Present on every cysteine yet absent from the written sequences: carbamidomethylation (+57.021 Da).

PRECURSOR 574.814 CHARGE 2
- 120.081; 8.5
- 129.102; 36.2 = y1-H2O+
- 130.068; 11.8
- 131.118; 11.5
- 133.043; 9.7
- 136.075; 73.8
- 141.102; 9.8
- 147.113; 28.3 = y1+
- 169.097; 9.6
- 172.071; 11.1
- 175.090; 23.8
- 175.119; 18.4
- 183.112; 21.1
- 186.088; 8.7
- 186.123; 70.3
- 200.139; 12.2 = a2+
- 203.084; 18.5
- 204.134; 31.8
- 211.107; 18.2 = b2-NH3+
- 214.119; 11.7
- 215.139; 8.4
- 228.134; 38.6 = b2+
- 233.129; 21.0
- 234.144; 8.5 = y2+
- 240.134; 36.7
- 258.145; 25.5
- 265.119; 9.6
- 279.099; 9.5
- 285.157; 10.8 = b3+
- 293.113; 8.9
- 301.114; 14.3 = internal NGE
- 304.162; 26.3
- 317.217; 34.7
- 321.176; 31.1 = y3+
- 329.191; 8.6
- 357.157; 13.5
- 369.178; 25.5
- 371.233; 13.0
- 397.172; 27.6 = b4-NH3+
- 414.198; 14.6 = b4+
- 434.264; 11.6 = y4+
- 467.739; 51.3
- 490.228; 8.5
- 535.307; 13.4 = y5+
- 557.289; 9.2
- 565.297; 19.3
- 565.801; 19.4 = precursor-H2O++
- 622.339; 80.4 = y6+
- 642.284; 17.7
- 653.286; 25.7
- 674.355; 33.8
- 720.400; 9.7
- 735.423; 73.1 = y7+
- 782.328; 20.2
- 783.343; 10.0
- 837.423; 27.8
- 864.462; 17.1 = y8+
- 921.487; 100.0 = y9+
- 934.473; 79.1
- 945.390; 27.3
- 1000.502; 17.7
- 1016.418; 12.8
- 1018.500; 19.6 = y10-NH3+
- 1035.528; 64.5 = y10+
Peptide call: INGEISTISSK [strong, 90%]
Modified residues: none | Share of listed intensity explained: 40% | Bond coverage: 10 of 10 | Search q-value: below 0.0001 | Neutral mass: 1147.613 Da | Order not fixed by the main ion series: none

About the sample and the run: Material from Cricetulus griseus was analysed. Conditions of this sample: strain: CHO-K1 (monoclonal antibody producing); material: cells; medium: SFM-II; treatment: 37 °C (no shift). Digestion of the proteins employed trypsin. Fragmentation was carried out by HCD, with Orbitrap Eclipse as the instrument.